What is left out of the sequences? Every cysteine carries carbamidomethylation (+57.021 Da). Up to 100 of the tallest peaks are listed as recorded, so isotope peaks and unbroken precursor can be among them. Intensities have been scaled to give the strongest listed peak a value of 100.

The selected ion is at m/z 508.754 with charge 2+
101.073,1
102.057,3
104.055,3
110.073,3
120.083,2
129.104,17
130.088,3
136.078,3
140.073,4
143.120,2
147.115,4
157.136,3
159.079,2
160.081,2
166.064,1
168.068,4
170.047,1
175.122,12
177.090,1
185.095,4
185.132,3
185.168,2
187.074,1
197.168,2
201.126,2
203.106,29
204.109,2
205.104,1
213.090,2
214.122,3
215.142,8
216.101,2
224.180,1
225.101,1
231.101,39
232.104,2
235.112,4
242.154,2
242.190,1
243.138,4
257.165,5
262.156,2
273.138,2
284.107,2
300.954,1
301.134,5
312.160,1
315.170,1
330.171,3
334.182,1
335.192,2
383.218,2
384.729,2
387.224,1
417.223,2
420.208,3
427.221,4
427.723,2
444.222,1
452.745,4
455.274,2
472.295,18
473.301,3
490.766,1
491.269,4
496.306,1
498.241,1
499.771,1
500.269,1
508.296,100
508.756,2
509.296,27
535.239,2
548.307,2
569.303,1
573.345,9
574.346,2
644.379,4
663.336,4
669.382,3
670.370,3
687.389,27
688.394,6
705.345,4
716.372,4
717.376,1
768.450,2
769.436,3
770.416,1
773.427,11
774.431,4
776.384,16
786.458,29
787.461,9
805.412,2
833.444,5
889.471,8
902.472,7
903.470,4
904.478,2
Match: YHFSYTAK
Match confidence: 0.90
Formula: C49H65N11O13; Monoisotopic mass: 1015.4763 Da; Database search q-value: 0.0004; Protein match: Penicillin-binding transpeptidase domain-containing protein (CNY62_03105, A0A1D2LX13); Taxon: Brochothrix thermosphacta; Stretches of unproven order: Y5-A7
Annotation: {"110.07": "imm H", "120.08": "imm F", "129.10": "y1-H2O", "130.09": "y1-NH3", "136.08": "imm Y", "147.12": "y1", "201.13": "y2-NH3", "273.14": "a2", "301.13": "b2", "420.21": "a3", "427.22": "y7²⁺", "427.72": "y7²⁺ M+1", "508.76": "parent²⁺", "535.24": "b4", "569.30": "y5", "716.37": "y6", "717.38": "y6 M+1"}
Likely co-fragmented peptide: LAGIDMNRK (2+), giving b2 185.13, b3 242.15, y4 548.31, y5 663.34, y7 833.44, y8 904.48

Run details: Sample conditions: material: bacterial cells; medium: meat simulation medium; time: exponential growth phase. Digestion: trypsin. Precursors were fragmented using HCD; instrument: Q Exactive HF-X.